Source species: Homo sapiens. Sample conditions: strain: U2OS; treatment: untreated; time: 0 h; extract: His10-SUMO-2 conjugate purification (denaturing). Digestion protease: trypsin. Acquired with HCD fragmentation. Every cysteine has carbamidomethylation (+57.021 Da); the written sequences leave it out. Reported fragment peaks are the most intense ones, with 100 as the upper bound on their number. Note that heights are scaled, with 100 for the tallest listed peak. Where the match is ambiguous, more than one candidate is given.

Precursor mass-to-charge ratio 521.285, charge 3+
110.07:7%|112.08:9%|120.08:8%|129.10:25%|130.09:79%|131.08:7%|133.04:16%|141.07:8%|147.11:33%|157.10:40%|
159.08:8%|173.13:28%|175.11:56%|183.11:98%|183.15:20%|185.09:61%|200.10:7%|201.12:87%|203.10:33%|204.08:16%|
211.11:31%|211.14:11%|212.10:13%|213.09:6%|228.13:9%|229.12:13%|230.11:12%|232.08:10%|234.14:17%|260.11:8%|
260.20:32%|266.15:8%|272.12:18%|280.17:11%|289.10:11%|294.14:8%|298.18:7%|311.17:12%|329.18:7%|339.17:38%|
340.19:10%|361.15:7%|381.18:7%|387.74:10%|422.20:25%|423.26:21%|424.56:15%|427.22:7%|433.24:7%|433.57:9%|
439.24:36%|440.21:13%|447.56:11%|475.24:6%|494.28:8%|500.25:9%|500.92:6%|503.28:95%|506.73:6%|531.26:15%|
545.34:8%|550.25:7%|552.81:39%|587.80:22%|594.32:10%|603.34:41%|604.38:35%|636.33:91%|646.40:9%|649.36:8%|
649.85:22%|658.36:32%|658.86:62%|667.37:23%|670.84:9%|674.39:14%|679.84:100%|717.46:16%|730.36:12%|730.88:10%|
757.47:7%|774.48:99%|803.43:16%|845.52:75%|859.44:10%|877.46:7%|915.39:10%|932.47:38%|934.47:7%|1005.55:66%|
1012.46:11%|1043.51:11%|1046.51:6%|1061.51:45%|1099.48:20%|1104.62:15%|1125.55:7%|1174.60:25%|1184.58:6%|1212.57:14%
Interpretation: EVQTVCAGLTRISK - 99%
Modified residues: only the fixed ones; Chemical formula: C65H116N20O22S; Monoisotopic mass: 1560.8294 Da; Intensity explained: 47%; Cleavages seen: 10 of 13; Precursor neutral mass: 1560.833 Da; Residues the ladder does not order: E1-V2, T10-I12
Labelled peaks: y1-H2O = 129.10; y1-NH3 = 130.09; imm(C(cam)) = 133.04; y1 = 147.11; a2 = 201.12; internal-CA-CO = 204.08; b2-H2O = 211.11; internal-QT-H2O = 212.10; internal-VQ = 228.13; b2 = 229.12; internal-QT = 230.11; internal-CA = 232.08; y2 = 234.14; internal-VC = 260.11; internal-CAG = 289.10; a3 = 329.18; b3-H2O = 339.17; internal-TVC = 361.15; y7(2+) = 387.74; y8(2+) = 423.26; b4-H2O = 440.21; y9-H2O(2+) = 494.28; y9(2+) = 503.28; y10(2+) = 552.81; y11(2+) = 603.34; y5 = 604.38; y12-H2O(2+) = 658.36; y12-NH3(2+) = 658.86; y12(2+) = 667.37; y6 = 717.46; y7 = 774.48; y8 = 845.52; y9 = 1005.55; y10 = 1104.62